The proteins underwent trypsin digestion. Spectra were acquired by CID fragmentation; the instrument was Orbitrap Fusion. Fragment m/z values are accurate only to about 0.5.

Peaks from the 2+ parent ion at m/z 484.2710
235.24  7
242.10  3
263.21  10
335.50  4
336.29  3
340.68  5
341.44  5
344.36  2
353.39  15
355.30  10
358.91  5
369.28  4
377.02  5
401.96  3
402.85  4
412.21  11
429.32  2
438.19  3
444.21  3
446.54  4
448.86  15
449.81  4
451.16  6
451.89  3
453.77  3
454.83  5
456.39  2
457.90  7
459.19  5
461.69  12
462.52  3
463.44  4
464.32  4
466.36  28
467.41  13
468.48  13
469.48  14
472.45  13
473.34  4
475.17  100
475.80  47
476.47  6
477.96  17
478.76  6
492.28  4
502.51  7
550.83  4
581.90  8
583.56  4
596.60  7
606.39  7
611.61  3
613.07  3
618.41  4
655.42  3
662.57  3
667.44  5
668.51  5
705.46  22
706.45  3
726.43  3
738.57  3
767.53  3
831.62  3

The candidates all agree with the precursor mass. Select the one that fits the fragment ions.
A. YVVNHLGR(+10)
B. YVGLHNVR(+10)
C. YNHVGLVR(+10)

(A)
The b and y ions that match come to 11 for A, 4 for B and 1 for C.

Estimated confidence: confident, 99%
Ions assigned: 242.10 [y2]; 355.30 [y3]; 492.28 [y4]; 606.39 [y5]; 705.46 [y6]; 353.39 [y6++]; 263.21 [b2]; 726.43 [b6]; 235.24 [a2]; 475.17 [precursor-H2O++]; 706.45 [y6 isotope]